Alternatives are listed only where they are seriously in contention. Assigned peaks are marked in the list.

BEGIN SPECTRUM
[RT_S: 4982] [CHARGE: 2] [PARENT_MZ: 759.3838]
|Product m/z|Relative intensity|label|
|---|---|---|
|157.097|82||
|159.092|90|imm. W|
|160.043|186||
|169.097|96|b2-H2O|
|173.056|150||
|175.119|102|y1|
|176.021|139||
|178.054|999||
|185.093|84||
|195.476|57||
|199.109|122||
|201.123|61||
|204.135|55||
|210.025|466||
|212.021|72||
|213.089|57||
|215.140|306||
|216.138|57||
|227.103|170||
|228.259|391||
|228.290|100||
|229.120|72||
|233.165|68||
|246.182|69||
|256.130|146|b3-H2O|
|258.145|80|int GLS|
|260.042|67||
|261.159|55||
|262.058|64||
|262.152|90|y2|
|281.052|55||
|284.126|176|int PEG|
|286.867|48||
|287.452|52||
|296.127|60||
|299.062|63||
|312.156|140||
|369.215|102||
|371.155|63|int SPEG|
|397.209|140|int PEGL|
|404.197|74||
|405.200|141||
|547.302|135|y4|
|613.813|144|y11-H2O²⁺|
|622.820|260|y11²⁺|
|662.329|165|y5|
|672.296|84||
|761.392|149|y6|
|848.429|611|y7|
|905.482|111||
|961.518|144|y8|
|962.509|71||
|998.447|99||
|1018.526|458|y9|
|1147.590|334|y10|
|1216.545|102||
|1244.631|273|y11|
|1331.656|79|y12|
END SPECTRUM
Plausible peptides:
- VSSPEGLSVDWVSR (near certain)
Formula: C66H104N18O23 | Explained intensity: 42% | Bonds covered: 11 of 13 | Precursor neutral mass: 1516.753 Da | Residues whose order the peaks leave open: V1-S2, W11-V12

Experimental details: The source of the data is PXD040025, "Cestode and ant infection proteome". The sample derives from Temnothorax nylanderi. The digesting enzyme was trypsin. MS instrument: Q Exactive HF | fragmentation: HCD.